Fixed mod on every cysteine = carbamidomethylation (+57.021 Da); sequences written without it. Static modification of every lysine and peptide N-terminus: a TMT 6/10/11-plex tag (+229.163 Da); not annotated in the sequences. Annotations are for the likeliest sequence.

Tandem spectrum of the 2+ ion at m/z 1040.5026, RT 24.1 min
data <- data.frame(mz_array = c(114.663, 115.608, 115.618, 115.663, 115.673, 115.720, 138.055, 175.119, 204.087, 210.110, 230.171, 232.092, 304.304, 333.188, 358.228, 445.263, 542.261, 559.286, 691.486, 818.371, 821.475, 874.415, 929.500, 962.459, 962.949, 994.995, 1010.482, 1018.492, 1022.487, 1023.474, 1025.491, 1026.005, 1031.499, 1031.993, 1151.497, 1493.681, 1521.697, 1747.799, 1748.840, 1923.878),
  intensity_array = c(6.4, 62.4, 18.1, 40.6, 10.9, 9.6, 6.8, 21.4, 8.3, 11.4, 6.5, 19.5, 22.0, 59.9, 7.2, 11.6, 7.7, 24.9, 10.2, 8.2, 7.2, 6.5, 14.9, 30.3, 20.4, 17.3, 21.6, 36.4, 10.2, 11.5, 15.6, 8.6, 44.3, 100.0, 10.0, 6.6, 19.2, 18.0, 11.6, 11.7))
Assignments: 175.119 y1; 333.188 y3; 559.286 y5; 929.500 y9; 818.371 y16 2+; 358.228 b1; 445.263 b2; 1151.497 b9; 1521.697 b13; 1747.799 b15; 542.261 y5-NH3; 1031.499 p-H2O 2+; 1031.993 p-NH3 2+; 230.171 cleaved tag
Top candidate: QSPGPCGSEVATVPETGR, carrying a sodium ion in place of a proton (+21.982 Da) at an undetermined site
Estimated confidence: about even, 40%
Other candidates: something else - about even, 60%

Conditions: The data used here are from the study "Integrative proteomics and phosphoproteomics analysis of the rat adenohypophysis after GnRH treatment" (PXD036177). Organism(s): Rattus norvegicus. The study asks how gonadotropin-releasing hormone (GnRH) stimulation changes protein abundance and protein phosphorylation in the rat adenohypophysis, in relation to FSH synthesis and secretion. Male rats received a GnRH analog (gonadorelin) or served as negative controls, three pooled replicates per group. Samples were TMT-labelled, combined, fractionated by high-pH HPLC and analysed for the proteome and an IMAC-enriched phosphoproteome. Experimental condition: material: adenohypophysis; multiplexed conditions: negative control and GnRH (gonadorelin) treated. Protease used: trypsin. The instrument was Q Exactive HF, and the fragmentation method was HCD.